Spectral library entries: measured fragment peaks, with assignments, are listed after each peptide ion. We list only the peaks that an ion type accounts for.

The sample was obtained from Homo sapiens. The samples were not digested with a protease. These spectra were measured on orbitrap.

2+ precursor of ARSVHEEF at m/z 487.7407
72.082 [9] "immonium V"
84.045 [13] "immonium E-H2O"
102.056 [33] "immonium E"
110.072 [37] "immonium H"
120.081 [19] "immonium F"
166.087 [32] "y1"
211.120 [6] "b2-NH3"
228.144 [3] "b2"
241.083 [9] "internal-EE-H2O"
259.092 [9] "internal-EE"
267.110 [6] "internal-HE"
276.157 [94] "b5^2"
277.119 [28] "y2-H2O"
315.181 [7] "b3"
331.674 [3] "b6-H2O^2"
340.678 [100] "b6^2"
396.197 [7] "b7-H2O^2"
405.200 [77] "b7^2"
478.732 [14] "prec-H2O^2"
523.313 [21] "a5"
534.279 [4] "b5-NH3"
551.306 [73] "b5"
561.230 [4] "y4"
652.355 [10] "a6"
680.349 [18] "b6"
Estimated probability: 98%

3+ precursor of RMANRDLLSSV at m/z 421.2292
118.087 [67] "y1"
147.077 [5] "internal-SS-CO"
173.130 [5] "internal-LS-CO"
175.072 [5] "internal-SS"
187.109 [7] "y2-H2O"
201.124 [5] "internal-LS"
205.119 [26] "y2"
315.169 [4] "b5^2"
372.683 [100] "b6^2"
415.227 [7] "prec-H2O^3"
429.225 [60] "b7^2"
485.769 [39] "b8^2"
520.278 [67] "b9-H2O^2"
520.774 [9] "b9-NH3^2"
529.283 [36] "b9^2"
572.801 [26] "b10^2"
727.331 [30] "b6-NH3"
1126.582 [50] "b10-H2O"
Estimated probability: 99%

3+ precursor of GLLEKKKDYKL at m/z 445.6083
102.056 [3] "immonium E"
132.103 [7] "y1"
136.076 [9] "immonium Y"
143.118 [100] "a2"
171.113 [13] "b2"
215.140 [13] "internal-LE-CO"
243.135 [7] "internal-LE"
243.169 [2] "y2-NH3"
257.198 [7] "internal-KK"
260.197 [9] "y2"
284.198 [2] "b3"
292.166 [8] "internal-YK"
372.226 [2] "internal-KKD"
407.196 [2] "internal-KDY"
423.261 [9] "y3"
453.278 [4] "y7-NH3^2"
535.286 [7] "internal-KKDY"
538.295 [3] "y4"
593.349 [2] "b10-H2O^2"
666.386 [6] "y5"
794.477 [14] "y6"
922.582 [25] "y7"
1033.596 [75] "y8-H2O"
1051.616 [36] "y8"
1146.683 [15] "y9-H2O"
1164.702 [87] "y9"
1203.713 [7] "b10"
1277.783 [7] "y10"
1334.801 [16] "prec"
Estimated probability: 99%

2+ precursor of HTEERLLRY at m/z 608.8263
86.097 [9] "immonium L/I"
110.072 [100] "immonium H"
136.077 [9] "immonium Y"
211.120 [5] "a2"
239.115 [23] "b2"
338.183 [5] "y2"
360.729 [6] "y5^2"
368.158 [4] "b3"
425.250 [23] "y6^2"
489.770 [4] "y7^2"
497.201 [4] "b4"
509.283 [5] "b8-H2O^2"
509.778 [19] "b8-NH3^2"
531.294 [3] "y8-H2O^2"
540.294 [9] "y8^2"
564.352 [6] "y4"
599.822 [61] "prec-H2O^2"
600.313 [45] "prec-NH3^2"
703.425 [4] "y5-NH3"
720.453 [6] "y5"
832.478 [6] "y6-NH3"
849.497 [4] "y6"
879.475 [7] "b7"
961.507 [17] "y7-NH3"
978.535 [3] "y7"
1035.571 [94] "b8"
1062.563 [27] "y8-NH3"
1079.586 [4] "y8"
Estimated probability: 99%